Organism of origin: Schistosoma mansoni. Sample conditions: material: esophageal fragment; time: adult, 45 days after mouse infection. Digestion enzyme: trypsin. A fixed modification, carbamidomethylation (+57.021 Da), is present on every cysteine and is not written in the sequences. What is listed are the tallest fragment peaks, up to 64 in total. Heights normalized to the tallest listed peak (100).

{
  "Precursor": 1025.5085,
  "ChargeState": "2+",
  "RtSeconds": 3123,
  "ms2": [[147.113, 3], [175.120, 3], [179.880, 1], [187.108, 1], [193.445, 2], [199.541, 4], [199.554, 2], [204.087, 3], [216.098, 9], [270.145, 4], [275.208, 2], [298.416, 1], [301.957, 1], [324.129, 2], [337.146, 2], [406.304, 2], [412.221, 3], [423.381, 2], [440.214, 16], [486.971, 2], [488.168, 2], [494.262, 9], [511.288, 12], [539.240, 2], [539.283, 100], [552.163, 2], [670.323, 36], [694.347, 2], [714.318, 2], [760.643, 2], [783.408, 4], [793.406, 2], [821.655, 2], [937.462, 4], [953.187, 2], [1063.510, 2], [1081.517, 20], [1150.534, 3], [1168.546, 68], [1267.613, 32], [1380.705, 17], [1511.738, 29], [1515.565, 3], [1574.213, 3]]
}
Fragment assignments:
m/z 147.113: y(1) +K
m/z 275.208: y(2) +K
m/z 793.406: y(8)
m/z 937.462: y(10) +GS
m/z 1081.517: y(12) +GS
m/z 1168.546: y(13) +S
m/z 1267.613: y(14) +V
m/z 1380.705: y(15) +L
m/z 1511.738: y(16) +M
m/z 440.214: b(4)
m/z 539.283: b(5) +V
m/z 670.323: b(6) +M
m/z 783.408: b(7) +L
m/z 1063.510: y(12)-H2O
m/z 1150.534: y(13)-H2O
m/z 412.221: a(4)
m/z 511.288: a(5)
m/z 187.108: internal VS
m/z 216.098: internal TN
Interpretation: [Gln->pyro-Glu]-QLTNVMLVSGSGSSSGGTEKK, probability 0.99
Molecular formula: C84H144N24O33S; Theoretical neutral mass: 2049.0048 Da; Precursor error: -1.2 ppm; Matched intensity: 85%; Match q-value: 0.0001; From protein: Glycylpeptide N-tetradecanoyltransferase (A0A3Q0KKD2); Protein's organism: Schistosoma mansoni; Neutral mass: 2049.002 Da